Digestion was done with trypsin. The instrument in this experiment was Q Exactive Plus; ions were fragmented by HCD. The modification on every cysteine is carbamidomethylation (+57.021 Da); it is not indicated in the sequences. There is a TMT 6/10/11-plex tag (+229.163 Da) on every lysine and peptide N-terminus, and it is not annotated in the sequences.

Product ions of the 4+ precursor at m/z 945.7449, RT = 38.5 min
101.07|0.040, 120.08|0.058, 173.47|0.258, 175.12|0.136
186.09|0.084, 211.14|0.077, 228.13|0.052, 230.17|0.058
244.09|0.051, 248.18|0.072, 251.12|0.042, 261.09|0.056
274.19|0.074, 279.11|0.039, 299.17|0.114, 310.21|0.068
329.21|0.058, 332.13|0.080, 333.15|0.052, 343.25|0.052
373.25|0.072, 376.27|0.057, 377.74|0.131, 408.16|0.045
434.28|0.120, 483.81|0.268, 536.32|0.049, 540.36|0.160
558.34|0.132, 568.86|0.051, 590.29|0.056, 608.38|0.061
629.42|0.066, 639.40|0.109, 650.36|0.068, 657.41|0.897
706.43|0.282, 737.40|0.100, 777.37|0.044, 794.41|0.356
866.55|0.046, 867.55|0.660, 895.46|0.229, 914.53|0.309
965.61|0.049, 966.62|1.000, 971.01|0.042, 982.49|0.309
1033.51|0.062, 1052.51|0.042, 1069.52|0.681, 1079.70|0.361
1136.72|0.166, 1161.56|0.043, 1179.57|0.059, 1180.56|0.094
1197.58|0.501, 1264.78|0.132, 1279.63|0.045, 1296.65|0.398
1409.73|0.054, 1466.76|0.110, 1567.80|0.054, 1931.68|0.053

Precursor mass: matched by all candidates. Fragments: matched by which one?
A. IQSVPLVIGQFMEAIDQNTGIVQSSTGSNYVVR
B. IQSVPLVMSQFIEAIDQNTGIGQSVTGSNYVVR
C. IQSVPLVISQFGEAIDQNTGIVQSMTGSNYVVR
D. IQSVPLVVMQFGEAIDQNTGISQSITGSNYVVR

Answer: A
Ion matches (b and y): 23 for A, 13 for B, 14 for C and 13 for D.

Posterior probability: 0.99
Annotation:
- 175.12: y1
- 274.19: y2
- 373.25: y3
- 536.32: y4
- 650.36: y5
- 737.40: y6
- 794.41: y7
- 895.46: y8
- 982.49: y9
- 1069.52: y10
- 1197.58: y11
- 1296.65: y12
- 1409.73: y13
- 1466.76: y14
- 1567.80: y15
- 343.25: b1
- 558.34: b3
- 657.41: b4
- 867.55: b6
- 966.62: b7
- 1079.70: b8
- 1136.72: b9
- 1264.78: b10
- 1179.57: y11-H2O
- 1180.56: y11-NH3
- 590.29: y11-H2O^2
- 1279.63: y12-NH3
- 639.40: b4-H2O
- 629.42: a4
- 186.09: int(GQ)
- 211.14: int(PL)
- 228.13: int(VQ)
- 244.09: int(DQ)
- 251.12: int(FM-CO)
- 261.09: int(ME)
- 279.11: int(FM)
- 299.17: int(IGQ)
- 310.21: int(VPL)
- 332.13: int(MEA)
- 333.15: int(GQF)
- 408.16: int(FME)
- 608.38: int(PLVIGQ)
- 101.07: imm(Q)
- 120.08: imm(F)
- 230.17: intact tag